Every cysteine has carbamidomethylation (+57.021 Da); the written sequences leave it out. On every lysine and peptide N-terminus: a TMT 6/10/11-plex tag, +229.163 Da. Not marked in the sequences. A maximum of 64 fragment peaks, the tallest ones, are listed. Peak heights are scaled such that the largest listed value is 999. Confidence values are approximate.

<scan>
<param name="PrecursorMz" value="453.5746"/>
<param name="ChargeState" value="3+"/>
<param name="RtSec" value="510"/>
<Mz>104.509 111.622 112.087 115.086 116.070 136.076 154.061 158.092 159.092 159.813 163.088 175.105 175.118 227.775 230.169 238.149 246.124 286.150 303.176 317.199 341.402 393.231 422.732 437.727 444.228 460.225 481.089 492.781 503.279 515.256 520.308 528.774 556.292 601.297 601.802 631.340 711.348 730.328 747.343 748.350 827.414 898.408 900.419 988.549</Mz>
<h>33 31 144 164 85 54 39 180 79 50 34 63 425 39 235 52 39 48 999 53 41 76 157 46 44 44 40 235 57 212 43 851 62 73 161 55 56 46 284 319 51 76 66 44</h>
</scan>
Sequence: SWQGRPDQR - 99%
Mods: only the fixed ones
Elemental formula: C55[13C]4H92N19[15N]O17
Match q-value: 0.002
Organism: Qipengyuania flava
Precursor neutral mass: 1357.702 Da
Residues the ladder does not order: G4-R5, P6-D7
Identified fragments:
112.087 → R-NH3 immonium
158.092 → y1-NH3+
159.092 → W immonium
175.118 → y1+
230.169 → tag ion
286.150 → y2-NH3+
303.176 → y2+
317.199 → b1+
422.732 → b5++
503.279 → b2+
515.256 → y4+
528.774 → b7++
631.340 → b3+
711.348 → y6-NH3+

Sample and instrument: Organism of origin: Qipengyuania flava. The study asks how the cold-seep bacterium Erythrobacter flavus 21-3, which lacks the Sox complex, oxidises thiosulfate and makes zero-valent sulfur. TMT proteomics compared cells grown in 2216E medium with or without 40 mM thiosulfate, harvested at 18 h and 36 h, in three biological replicates. Candidate genes were then tested with knockout mutants. The sample: strain: 21-3; genome: CP032228; material: cells; genotype: wild type; medium: 2216E marine broth in artificial seawater. The protease used was trypsin. The mass spectrometer used was Q Exactive Plus, with HCD as the fragmentation method.